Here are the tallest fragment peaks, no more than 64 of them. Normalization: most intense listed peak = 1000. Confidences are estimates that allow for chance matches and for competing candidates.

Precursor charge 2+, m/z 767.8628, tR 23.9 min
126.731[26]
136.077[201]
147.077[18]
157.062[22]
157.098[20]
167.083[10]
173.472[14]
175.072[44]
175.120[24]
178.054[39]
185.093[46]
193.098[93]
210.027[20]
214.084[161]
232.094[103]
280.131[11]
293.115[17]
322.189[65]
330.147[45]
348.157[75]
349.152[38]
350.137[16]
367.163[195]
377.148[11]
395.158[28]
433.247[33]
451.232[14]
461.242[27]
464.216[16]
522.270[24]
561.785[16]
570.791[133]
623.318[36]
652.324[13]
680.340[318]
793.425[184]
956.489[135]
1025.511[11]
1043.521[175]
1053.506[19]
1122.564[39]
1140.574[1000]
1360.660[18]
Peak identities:
* 136.08 = immonium Y
* 147.08 = a2
* 157.06 = b2-H2O
* 157.10 = PS-CO internal
* 167.08 = PS-H2O internal
* 175.07 = b2
* 175.12 = y1
* 185.09 = PS internal
* 214.08 = b3-H2O
* 232.09 = b3
* 322.19 = y2
* 330.15 = YPS-H2O internal
* 348.16 = YPS internal
* 367.16 = a4
* 377.15 = b4-H2O
* 395.16 = b4
* 451.23 = y3
* 461.24 = PSYI internal
* 522.27 = y4
* 561.79 = y10-H2O++
* 570.79 = y10++
* 623.32 = y5
* 652.32 = y11++
* 680.34 = y6
* 793.43 = y7
* 956.49 = y8
* 1025.51 = y9-H2O
* 1043.52 = y9
* 1122.56 = y10-H2O
* 1140.57 = y10
* 1360.66 = y12
Putative peptide: SSGYPSYIGTAEFR - 99%
Calculated monoisotopic mass: 1533.7100 Da
Intensity explained: 90%
Bonds covered: 12 of 13
Organism: Kuenenia stuttgartiensis
Precursor neutral mass: 1533.711 Da
Residues the ladder does not order: none

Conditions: Sample origin: Candidatus Kuenenia stuttgartensis. Experimental condition: run type: fraction series; strain: CSTR1; material: cell extract; extract: size exclusion fraction F17 (0.5 mL); fraction: F17. Proteolytic enzyme: trypsin. The peptide ions were fragmented by HCD; the mass spectrometer was Orbitrap Fusion.